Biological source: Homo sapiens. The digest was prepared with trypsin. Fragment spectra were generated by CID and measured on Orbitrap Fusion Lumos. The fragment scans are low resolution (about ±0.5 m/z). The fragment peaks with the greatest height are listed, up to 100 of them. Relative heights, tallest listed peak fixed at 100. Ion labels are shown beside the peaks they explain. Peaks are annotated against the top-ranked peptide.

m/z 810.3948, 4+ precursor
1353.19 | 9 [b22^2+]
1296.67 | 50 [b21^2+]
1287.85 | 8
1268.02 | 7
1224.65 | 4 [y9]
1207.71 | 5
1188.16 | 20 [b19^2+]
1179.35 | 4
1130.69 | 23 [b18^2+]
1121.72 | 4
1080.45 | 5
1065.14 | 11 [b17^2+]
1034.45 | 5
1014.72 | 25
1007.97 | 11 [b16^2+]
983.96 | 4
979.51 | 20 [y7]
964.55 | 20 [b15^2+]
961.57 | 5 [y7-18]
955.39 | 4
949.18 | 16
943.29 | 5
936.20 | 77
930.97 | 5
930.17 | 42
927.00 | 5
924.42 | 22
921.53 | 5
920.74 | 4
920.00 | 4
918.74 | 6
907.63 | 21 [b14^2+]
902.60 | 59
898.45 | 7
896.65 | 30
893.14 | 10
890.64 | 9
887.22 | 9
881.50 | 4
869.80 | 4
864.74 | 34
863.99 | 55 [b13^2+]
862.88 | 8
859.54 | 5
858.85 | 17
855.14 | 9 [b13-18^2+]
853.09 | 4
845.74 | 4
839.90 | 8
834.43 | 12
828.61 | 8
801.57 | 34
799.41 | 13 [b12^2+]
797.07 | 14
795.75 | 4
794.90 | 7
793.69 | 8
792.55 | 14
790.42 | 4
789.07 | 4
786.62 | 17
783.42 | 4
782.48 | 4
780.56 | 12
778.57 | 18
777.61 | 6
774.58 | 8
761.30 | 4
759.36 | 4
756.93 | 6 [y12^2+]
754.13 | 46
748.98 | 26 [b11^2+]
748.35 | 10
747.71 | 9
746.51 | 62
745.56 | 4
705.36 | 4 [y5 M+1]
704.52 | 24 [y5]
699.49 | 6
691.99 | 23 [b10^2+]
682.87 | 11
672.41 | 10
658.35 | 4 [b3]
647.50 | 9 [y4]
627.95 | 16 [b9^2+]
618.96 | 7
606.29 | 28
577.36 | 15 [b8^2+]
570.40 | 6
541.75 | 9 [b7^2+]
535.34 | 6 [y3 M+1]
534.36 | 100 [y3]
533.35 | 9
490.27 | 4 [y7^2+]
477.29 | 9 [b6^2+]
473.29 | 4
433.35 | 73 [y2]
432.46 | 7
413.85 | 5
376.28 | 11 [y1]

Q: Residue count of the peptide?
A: 25 residues.

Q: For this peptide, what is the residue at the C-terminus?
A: Lysine, symbol K.

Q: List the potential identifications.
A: (+229.16)-QYHPVVEATQNTESNSNMDC(+57.02)GLTGK(+229.16)
Est. probability: 0.99
Other possibilities: none

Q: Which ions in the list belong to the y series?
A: y1, y2, y3, y4, y5, y7, y9 and y12.

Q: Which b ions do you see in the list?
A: b3, b6, b7, b8, b9, b10, b11, b12, b13, b14, b15, b16, b17, b18, b19, b21 and b22.

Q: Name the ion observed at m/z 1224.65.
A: m/z 1224.65 is due to y9, that is, the last 9 residues (NMDCGLTGK), charge 1+.

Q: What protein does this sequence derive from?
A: Lysine-specific demethylase 9 (RSBN1, Q5VWQ0), residues 703 to 727.